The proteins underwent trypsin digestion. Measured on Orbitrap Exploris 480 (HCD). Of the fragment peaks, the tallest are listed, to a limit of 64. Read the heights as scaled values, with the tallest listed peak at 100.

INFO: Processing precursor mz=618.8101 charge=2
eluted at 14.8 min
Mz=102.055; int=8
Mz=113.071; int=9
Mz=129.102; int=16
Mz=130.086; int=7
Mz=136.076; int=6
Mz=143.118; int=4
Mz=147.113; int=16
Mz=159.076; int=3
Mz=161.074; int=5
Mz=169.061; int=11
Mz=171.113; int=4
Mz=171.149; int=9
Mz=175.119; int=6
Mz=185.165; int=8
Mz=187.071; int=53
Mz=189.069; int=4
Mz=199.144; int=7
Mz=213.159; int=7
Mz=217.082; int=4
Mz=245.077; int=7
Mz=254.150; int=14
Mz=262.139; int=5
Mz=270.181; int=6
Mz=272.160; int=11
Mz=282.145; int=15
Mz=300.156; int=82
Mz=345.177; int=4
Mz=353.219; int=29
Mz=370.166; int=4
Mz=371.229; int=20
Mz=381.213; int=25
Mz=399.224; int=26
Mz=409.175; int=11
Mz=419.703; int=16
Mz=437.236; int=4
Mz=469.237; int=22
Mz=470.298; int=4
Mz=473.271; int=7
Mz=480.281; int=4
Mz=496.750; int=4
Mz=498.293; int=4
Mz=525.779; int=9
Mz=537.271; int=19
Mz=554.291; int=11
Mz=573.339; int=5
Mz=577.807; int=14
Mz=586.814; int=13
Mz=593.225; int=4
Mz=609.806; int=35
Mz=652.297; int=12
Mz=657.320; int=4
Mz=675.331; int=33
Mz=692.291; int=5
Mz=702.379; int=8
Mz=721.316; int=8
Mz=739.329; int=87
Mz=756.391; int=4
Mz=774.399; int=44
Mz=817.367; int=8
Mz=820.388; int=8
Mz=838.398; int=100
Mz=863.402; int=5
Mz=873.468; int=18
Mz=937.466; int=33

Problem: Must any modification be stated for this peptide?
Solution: Yes, it is modified: oxidation on M9.

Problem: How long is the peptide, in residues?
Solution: 11 residues long.

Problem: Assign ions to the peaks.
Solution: 147.113 y_1 +K | 262.139 y_2 +D | 409.175 y_3 +M(ox) | 537.271 y_4 +K | 652.297 y_5 +D | 739.329 y_6 +S | 370.166 y_6²⁺ | 838.398 y_7 +V | 419.703 y_7²⁺ | 937.466 y_8 +V | 469.237 y_8²⁺ | 525.779 y_9²⁺ +L | 554.291 y_10²⁺ +G | 187.071 b_2 +EG | 300.156 b_3 +L | 399.224 b_4 +V | 498.293 b_5 +V | 129.102 y_1-H2O | 130.086 y_1-NH3 | 345.177 y_3-CH4SO | 473.271 y_4-CH4SO | 675.331 y_6-CH4SO | 721.316 y_6-H2O | 774.399 y_7-CH4SO | 820.388 y_7-H2O | 873.468 y_8-CH4SO | 437.236 y_8-CH4SO²⁺ | 169.061 b_2-H2O | 282.145 b_3-H2O | 381.213 b_4-H2O | 480.281 b_5-H2O | 102.055 a_1 | 159.076 a_2 | 272.160 a_3 | 371.229 a_4 | 470.298 a_5 | 586.814 parent-CH4SO²⁺ | 609.806 parent-H2O²⁺ | 143.118 internal GL-CO | 171.113 internal GL | 171.149 internal VV-CO | 185.165 internal LV-CO | 199.144 internal VV | 213.159 internal LV | 270.181 internal GLV

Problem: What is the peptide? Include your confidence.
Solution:
- EGLVVSDKM(ox)DK (secure, 99%)

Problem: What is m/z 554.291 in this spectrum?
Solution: Peak m/z 554.291 -> y_10²⁺: the last 10 residues (GLVVSDKMDK), charge 2+.